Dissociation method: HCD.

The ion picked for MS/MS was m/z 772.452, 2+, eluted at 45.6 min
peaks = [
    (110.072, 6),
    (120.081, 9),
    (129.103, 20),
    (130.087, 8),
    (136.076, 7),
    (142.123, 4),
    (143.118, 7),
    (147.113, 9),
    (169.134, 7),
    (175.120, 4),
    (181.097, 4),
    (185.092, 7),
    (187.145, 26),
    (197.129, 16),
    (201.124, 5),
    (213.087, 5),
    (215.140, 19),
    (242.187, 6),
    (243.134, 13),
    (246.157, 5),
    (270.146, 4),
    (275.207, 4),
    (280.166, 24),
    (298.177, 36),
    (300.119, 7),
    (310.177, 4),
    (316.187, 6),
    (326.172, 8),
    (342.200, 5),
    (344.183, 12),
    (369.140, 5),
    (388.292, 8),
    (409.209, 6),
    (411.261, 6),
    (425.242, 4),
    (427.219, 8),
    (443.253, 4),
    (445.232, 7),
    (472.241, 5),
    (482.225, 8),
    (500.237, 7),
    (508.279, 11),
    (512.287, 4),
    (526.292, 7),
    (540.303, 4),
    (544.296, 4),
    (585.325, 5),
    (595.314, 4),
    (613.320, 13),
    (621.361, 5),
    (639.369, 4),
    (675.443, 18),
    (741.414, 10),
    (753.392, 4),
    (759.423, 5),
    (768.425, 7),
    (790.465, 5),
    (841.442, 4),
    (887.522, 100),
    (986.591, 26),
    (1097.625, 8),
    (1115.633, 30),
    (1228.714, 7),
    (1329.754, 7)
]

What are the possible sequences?
1) ITTIEVPDSSILKK	99%

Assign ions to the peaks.
m/z 129.103: y1-H2O
m/z 130.087: y1-NH3
m/z 147.113: y1
m/z 185.092: int PD-CO
m/z 187.145: a2
m/z 197.129: b2-H2O
m/z 201.124: int SI
m/z 213.087: int PD
m/z 215.140: b2
m/z 242.187: int LK
m/z 243.134: int IE
m/z 275.207: y2
m/z 298.177: b3-H2O
m/z 300.119: int PDS
m/z 316.187: b3
m/z 326.172: int EVP
m/z 342.200: int IEV
m/z 344.183: int TIE
m/z 388.292: y3
m/z 411.261: b4-H2O
m/z 443.253: int TIEV
m/z 445.232: int TTIE
m/z 500.237: int PDSSI
m/z 540.303: b5-H2O
m/z 613.320: int PDSSIL
m/z 639.369: b6-H2O
m/z 675.443: y6
m/z 790.465: y7
m/z 887.522: y8
m/z 986.591: y9
m/z 1097.625: y10-H2O
m/z 1115.633: y10
m/z 1228.714: y11
m/z 1329.754: y12

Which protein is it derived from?
DENN domain-containing protein 10 (DENND10, Q8TCE6), residues 71 to 84.

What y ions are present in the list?
y1, y2, y3, y6, y7, y8, y9, y10, y11 and y12.

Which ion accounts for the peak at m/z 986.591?
Ion: y9. m/z: 986.591. Corresponds to the last 9 residues (VPDSSILKK), charge 1+.

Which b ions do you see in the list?
b2 and b3.